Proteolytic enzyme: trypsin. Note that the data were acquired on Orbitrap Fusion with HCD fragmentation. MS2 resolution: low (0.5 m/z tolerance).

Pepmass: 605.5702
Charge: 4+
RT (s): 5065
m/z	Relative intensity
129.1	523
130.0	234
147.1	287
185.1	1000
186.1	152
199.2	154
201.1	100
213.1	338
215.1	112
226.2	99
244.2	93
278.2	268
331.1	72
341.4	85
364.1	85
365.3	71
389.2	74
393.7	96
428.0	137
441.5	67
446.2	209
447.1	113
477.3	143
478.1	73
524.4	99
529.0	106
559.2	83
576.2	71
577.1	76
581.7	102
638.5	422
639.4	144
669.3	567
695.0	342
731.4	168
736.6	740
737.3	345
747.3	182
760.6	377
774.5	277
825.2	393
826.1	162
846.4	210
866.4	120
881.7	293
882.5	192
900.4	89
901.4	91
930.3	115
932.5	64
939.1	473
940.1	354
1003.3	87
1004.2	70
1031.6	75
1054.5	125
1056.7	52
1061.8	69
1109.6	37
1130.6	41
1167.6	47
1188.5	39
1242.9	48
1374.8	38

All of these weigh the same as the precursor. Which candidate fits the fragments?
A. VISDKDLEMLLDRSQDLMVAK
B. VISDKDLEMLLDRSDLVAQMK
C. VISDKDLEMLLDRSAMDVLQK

B
b and y ions that find a matching peak: 18 for A, 22 for B and 18 for C.

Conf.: very high
Assigned peaks: y1-H2O 129.1, y1 147.1, a2 185.1, b2 213.1, y2 278.2, y3-NH3 389.2, y8^2 446.2, y4 477.3, y9^2 524.4, y5-NH3 559.2, y5 576.2, y10^2 581.7, y11^2 638.5, y17^3 669.3, y12^2 695.0, y19^3 736.6, y13^2 760.6, y14^2 825.2, b15^2 866.4, y15^2 881.7, b8 900.4, y16^2 939.1, y17^2 1003.3, b9 1031.6